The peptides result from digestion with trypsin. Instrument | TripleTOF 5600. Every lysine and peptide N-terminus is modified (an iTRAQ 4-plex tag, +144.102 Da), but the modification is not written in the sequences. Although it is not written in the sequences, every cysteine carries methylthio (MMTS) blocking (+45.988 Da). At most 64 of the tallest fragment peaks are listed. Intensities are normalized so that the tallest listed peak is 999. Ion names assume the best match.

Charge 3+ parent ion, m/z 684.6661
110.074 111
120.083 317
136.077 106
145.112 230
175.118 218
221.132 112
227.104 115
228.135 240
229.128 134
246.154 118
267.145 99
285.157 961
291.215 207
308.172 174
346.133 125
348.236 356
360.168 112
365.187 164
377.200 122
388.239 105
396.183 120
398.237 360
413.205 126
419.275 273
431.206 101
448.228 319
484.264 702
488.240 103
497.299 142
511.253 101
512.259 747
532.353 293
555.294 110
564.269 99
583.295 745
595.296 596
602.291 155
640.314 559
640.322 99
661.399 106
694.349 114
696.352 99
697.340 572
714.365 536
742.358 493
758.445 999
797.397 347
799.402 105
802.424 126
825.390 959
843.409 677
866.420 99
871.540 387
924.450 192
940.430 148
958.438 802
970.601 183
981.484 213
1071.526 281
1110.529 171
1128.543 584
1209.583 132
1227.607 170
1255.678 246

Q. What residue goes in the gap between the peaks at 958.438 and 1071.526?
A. Difference 113.088, in line with leucine or isoleucine (L/I) (residue mass 113.084).

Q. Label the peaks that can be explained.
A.
| m/z | ion |
|---|---|
| 175.118 | y1 +R |
| 246.154 | y2 +A |
| 377.200 | y3 +M |
| 448.228 | y4 +A |
| 595.296 | y5 +F |
| 742.358 | y6 +F |
| 843.409 | y7 +T |
| 958.438 | y8 +D |
| 1071.526 | y9 +L |
| 1128.543 | y10 +G |
| 1227.607 | y11 +V |
| 308.172 | b1 +Y |
| 365.187 | b2 +G |
| 512.259 | b3 +F |
| 583.295 | b4 +A |
| 640.322 | b5 +G |
| 697.340 | b6 +G |
| 825.390 | b7 +Q |
| 924.450 | b8 +V |
| 981.484 | b9 +G |
| 1209.583 | b11 +LD |
| 229.128 | y2-NH3 |
| 360.168 | y3-NH3 |
| 431.206 | y4-NH3 |
| 413.205 | y7-H2O^2+ |
| 940.430 | y8-H2O |
| 1110.529 | y10-H2O |
| 484.264 | a3 |
| 797.397 | a7 |
| 228.135 | internal-QV |
| 398.237 | internal-QVGL |
| 120.083 | immonium F |
| 136.077 | immonium Y |

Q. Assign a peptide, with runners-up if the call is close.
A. YGFAGGQVGLDTFFAMAR
Chance of being right: 99%

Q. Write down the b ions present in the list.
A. b1, b2, b3, b4, b5, b6, b7, b8, b9 and b11.